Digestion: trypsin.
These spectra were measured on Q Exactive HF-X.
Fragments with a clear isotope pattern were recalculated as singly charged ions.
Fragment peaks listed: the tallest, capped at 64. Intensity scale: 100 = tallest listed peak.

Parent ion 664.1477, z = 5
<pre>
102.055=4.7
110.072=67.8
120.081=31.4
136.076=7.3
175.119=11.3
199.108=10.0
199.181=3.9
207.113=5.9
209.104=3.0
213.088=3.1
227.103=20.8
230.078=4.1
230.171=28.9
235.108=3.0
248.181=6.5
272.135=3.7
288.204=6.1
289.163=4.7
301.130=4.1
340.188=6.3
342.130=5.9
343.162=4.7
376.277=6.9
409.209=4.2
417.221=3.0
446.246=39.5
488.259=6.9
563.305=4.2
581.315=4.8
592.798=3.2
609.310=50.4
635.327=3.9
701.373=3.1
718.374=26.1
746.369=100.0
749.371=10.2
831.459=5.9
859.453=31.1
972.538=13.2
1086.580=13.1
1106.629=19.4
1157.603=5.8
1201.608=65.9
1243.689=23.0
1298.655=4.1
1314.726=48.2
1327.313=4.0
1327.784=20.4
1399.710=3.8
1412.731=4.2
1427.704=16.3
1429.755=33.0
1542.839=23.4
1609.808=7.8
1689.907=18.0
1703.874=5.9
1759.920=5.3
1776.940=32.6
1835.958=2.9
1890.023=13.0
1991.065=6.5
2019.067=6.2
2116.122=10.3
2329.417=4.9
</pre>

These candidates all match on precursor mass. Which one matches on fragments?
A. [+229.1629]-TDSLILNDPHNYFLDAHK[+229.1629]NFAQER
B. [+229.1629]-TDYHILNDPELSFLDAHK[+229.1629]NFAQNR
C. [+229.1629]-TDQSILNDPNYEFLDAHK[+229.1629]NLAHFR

B fits best. The number of matched b and y ions is 3 for A, 25 for B and 3 for C.

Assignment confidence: 99%
Ions assigned: 175.12 (y1) | 289.16 (y2) | 417.22 (y3) | 488.26 (y4) | 635.33 (y5) | 749.37 (y6) | 1106.63 (y7) | 1243.69 (y8) | 1314.73 (y9) | 1429.76 (y10) | 1542.84 (y11) | 1689.91 (y12) | 1776.94 (y13) | 1890.02 (y14) | 2019.07 (y15) | 2116.12 (y16) | 446.25 (b2) | 609.31 (b3) | 746.37 (b4) | 859.45 (b5) | 972.54 (b6) | 1086.58 (b7) | 1201.61 (b8) | 1298.66 (b9) | 1427.70 (b10) | 272.14 (y2-NH3) | 1412.73 (y10-NH3) | 1759.92 (y13-NH3) | 592.80 (b8-NH3 2+) | 1609.81 (b12-H2O) | 581.32 (a3) | 718.37 (a4) | 831.46 (a5) | 1399.71 (a10) | 199.11 (internal PE-CO) | 207.11 (internal SF-CO) | 209.10 (internal AH) | 213.09 (internal DP) | 227.10 (internal PE) | 230.08 (internal ND) | 235.11 (internal SF) | 301.13 (internal YH) | 340.19 (internal PEL) | 342.13 (internal DPE) | 343.16 (internal LND) | 102.06 (imm E) | 110.07 (imm H) | 120.08 (imm F) | 136.08 (imm Y) | 230.17 (intact tag)